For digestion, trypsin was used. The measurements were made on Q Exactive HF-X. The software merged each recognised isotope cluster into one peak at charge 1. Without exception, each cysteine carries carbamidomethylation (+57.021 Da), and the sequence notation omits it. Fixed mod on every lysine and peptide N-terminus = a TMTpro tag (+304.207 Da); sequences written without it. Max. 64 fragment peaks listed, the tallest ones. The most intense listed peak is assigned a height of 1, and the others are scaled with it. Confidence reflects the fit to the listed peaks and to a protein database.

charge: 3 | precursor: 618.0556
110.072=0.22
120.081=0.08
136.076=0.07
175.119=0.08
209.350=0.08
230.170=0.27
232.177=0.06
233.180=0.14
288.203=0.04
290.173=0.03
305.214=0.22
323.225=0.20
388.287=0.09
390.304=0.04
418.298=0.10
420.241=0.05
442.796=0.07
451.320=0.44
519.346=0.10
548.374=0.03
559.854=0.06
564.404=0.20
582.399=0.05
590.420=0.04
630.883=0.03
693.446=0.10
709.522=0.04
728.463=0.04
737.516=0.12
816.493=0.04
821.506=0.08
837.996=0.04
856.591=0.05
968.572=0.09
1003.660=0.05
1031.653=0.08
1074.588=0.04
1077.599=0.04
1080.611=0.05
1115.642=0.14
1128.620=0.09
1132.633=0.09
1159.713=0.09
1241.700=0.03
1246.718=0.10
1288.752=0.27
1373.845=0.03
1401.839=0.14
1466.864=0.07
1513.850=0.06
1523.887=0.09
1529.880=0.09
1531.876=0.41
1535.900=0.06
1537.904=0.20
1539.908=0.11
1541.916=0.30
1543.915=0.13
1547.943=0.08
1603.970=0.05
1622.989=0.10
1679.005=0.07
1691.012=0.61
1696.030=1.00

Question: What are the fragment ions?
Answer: 451.320 (y1), 564.404 (y2), 693.446 (y3), 821.506 (y4), 968.572 (y5), 1115.642 (y6), 737.516 (b1), 442.796 (b2++), 1031.653 (b3), 1159.713 (b4), 1288.752 (b5), 1401.839 (b6), 709.522 (a1), 856.591 (a2), 1003.660 (a3), 1373.845 (a6), 120.081 (Imm-F), 305.214 (cleaved tag)

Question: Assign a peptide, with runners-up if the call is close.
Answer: KFFQEIK
Probability correct: 0.99